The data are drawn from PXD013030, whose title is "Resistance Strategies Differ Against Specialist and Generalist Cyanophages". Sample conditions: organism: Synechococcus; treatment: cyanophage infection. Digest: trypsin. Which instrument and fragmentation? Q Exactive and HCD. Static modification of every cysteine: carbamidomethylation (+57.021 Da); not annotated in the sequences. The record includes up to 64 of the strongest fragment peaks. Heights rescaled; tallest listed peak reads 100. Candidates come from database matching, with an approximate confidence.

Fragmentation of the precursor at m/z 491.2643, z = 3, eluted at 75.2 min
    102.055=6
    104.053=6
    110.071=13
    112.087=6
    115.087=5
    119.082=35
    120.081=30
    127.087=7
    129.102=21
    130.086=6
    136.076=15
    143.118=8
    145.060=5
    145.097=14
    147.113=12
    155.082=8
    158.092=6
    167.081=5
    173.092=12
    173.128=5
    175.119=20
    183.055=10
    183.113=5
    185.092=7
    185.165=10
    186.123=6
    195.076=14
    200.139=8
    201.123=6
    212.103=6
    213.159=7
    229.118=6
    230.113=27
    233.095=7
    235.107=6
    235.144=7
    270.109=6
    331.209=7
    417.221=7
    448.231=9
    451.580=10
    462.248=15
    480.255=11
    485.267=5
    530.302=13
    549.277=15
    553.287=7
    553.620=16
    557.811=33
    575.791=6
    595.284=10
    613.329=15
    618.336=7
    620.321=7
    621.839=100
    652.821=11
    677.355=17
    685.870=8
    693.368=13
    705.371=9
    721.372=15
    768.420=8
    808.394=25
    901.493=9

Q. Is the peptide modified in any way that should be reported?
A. No modification to report.

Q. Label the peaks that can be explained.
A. {"175.119": "y1 +R", "331.209": "y3 +VG", "462.248": "y4 +M", "618.336": "y6 +GV", "705.371": "y7 +S", "901.493": "y9 +PV", "557.811": "y11 2+ +GR", "621.839": "y12 2+ +Q", "685.870": "y13 2+ +Q", "230.113": "b2 +TQ", "158.092": "y1-NH3", "613.329": "y12-NH3 2+", "677.355": "y13-NH3 2+", "212.103": "b2-H2O", "553.287": "b5-H2O", "104.053": "Imm-M", "112.087": "Imm-R-NH3"}

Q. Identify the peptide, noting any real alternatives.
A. TQQGRPVSGVMVGR
Conf.: 0.99

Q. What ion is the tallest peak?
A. At m/z 621.839: y12 2+, corresponding to the last 12 residues (QGRPVSGVMVGR), charge 2+.

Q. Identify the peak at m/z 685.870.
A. The peak at m/z 685.870 is y13 2+: the last 13 residues (QQGRPVSGVMVGR), charge 2+.

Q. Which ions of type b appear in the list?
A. b2.